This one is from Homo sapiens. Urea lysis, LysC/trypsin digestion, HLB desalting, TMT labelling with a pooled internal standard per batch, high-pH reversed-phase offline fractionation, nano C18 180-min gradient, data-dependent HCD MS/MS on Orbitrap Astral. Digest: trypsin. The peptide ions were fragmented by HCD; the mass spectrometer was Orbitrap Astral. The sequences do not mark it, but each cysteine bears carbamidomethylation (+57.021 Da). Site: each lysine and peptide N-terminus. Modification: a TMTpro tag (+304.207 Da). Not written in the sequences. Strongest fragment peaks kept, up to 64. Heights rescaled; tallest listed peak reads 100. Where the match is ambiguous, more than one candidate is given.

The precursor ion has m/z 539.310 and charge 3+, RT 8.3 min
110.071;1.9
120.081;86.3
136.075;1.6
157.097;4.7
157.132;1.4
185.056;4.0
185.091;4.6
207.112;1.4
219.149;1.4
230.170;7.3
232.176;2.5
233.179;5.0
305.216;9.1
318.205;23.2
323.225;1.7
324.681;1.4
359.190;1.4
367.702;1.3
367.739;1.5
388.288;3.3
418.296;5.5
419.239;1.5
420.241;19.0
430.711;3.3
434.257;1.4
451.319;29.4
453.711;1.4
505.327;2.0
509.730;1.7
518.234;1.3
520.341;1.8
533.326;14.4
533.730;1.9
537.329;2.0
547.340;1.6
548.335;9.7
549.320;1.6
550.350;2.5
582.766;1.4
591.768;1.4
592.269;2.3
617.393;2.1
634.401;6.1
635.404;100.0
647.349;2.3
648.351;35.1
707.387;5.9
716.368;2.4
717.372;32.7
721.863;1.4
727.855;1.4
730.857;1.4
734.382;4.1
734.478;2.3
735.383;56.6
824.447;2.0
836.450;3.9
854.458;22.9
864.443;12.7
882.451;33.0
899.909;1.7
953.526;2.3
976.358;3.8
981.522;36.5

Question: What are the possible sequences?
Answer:
1. DIDSFVPSK | 0.99

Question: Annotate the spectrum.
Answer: y1 at 451.319, y3 at 635.404, y3(2+) at 318.205, y4 at 734.478, y4(2+) at 367.739, b1 at 420.241, b2 at 533.326, b3 at 648.351, b4 at 735.383, b5 at 882.451, b6 at 981.522, y2-H2O at 520.341, y3-H2O at 617.393, b4-H2O at 717.372, b5-H2O at 864.443, a2 at 505.327, a4 at 707.387, a5 at 854.458, a6 at 953.526, int PS-CO at 157.097, int PS at 185.091, F immonium at 120.081, whole tag at 305.216

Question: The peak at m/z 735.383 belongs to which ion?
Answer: The ion at m/z 735.383 is b4, corresponding to the first 4 residues (DIDS), charge 1+.

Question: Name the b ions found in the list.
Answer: b1, b2, b3, b4, b5 and b6.

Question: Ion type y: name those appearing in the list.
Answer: y1, y3 and y4.

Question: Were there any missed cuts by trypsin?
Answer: Missed sites: 0.